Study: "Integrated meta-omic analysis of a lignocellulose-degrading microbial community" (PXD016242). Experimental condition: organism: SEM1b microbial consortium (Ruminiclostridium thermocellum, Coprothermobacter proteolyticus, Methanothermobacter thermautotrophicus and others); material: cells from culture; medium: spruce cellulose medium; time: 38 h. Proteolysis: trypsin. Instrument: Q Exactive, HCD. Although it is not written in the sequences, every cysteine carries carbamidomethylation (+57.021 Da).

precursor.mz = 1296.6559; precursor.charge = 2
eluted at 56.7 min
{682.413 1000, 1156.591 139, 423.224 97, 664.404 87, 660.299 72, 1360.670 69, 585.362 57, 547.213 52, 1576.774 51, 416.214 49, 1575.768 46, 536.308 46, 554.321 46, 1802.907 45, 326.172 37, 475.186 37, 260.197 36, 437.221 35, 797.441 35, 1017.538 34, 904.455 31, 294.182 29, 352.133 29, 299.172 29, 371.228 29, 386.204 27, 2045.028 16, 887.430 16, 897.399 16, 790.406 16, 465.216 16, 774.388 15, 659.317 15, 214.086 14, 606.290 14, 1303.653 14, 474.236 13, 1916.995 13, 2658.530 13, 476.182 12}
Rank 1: IANSYGAINLSQGFPDFDPPVELK [99%]
Elemental formula: C119H178N28O37
Precursor mass error: +2.5 ppm
Share of listed intensity explained: 86%
Protein match: Aminotransferase (Cthe_2793, A3DJ63)
Position in protein: 22-45
Measured neutral mass: 2591.297 Da
Order taken from the database: I1-N3, Y5-G6, A7-I8, S11-Q12, P15-F17, P20-E22, L23-K24
Interpreted peaks: y2 (260.20), internal-PPV (294.18), b3 (299.17), internal-PVE (326.17), y3-H2O (371.23), b4 (386.20), internal-PPVE (423.22), internal-PDFD (475.19), internal-PPVEL (536.31), y5 (585.36), b6 (606.29), b7-H2O (659.32), b7-NH3 (660.30), y6-H2O (664.40), y6 (682.41), b8 (790.41), y7 (797.44), b9-NH3 (887.43), b9 (904.46), b10 (1017.54), y10 (1156.59), y11 (1303.65), y12 (1360.67), y14 (1575.77), y14 iso1 (1576.77), y16 (1802.91)